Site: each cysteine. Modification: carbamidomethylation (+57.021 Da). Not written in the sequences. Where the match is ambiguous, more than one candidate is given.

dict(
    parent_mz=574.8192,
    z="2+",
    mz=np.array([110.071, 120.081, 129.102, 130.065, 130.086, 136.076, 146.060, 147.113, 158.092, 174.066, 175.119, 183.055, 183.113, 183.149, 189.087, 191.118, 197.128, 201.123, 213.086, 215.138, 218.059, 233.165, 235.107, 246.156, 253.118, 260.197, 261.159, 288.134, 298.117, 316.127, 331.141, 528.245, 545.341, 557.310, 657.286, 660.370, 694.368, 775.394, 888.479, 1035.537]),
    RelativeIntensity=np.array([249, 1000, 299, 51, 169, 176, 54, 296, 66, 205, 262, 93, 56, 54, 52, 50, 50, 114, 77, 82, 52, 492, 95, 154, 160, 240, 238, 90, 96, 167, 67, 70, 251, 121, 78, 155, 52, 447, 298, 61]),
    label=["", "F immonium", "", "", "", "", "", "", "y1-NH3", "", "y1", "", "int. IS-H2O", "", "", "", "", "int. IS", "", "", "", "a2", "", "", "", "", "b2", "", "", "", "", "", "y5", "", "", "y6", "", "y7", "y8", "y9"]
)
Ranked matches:
1. IFIN[+0.9840]DISIGR 0.99
Mods: deamidation on N4; Calculated mass: 1147.6237 Da; Precursor error: +0.1 ppm; Matched intensity: 50%; Cleavages seen: 6 of 9; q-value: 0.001; Protein: Uncharacterized protein LOC118279006 (LOC118279006, A0A9R0F3W3); Organism: Spodoptera frugiperda

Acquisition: Organisms in this study: Spodoptera frugiperda and Trichoplusia ni. Conditions of this sample: strain: Sf21; material: cells; extract: tryptic peptides, high pH reversed-phase prefractionated; method: MaxQuant Andromeda peak list, HCD FTMS. Digested with trypsin. Fragment peaks have been charge-reduced to 1+ wherever their charge could be determined.